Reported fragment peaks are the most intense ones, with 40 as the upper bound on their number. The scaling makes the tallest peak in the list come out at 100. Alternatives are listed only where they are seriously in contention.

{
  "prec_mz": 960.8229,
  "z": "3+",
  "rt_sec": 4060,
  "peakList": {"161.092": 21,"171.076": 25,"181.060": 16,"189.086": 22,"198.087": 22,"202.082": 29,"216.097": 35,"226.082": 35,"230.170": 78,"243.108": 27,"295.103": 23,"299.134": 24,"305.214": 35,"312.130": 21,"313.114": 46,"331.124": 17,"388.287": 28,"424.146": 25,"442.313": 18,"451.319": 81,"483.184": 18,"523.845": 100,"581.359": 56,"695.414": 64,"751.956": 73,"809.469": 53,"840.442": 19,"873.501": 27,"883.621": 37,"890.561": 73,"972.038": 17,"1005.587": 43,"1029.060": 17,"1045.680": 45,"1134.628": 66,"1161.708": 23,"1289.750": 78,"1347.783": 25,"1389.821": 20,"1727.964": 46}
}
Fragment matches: {"y1": 451.319, "y2": 883.621, "y2^2": 442.313, "y3^2": 523.845, "y4": 1161.708, "y4^2": 581.359, "y6": 1389.821, "y6^2": 695.414, "y7^2": 751.956, "y8^2": 809.469, "y9^2": 873.501, "b2": 189.086, "y9-H2O": 1727.964, "b2-H2O": 171.076, "b3-H2O": 299.134, "a2": 161.092, "int SQ-H2O": 198.087, "int NS": 202.082, "int SQ": 216.097, "int QN": 243.108, "int NSE-H2O": 313.114, "int NSE": 331.124, "int EDYK(+304.21)": 840.442, "tag ion": 305.214}
Sequences that fit:
1. TSQNSELNNM(+15.99)QDLVEDYK(+304.21)K(+304.21) | almost certain, 99%
Mods: oxidation on M10, a TMTpro tag on K18 and a TMTpro tag on K19; Precursor error: +0.0 ppm; Explained intensity: 60%; Cleavages seen: 9 of 18; Protein match: Keratin, type II cytoskeletal 2 epidermal (KRT2, P35908); Residues whose order the peaks leave open: T1-S2, Q3-M10, V14-E15

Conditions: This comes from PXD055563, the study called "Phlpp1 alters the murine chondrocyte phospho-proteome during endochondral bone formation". The specimen is from Mus musculus. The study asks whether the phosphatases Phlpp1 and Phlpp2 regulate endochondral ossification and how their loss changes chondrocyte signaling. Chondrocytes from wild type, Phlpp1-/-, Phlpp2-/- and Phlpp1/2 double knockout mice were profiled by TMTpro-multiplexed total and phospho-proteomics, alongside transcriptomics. The sample: material: chondrocytes; extract: total protein (unenriched); fraction: 03. Digestion enzyme: trypsin. The instrument was Orbitrap Fusion Lumos.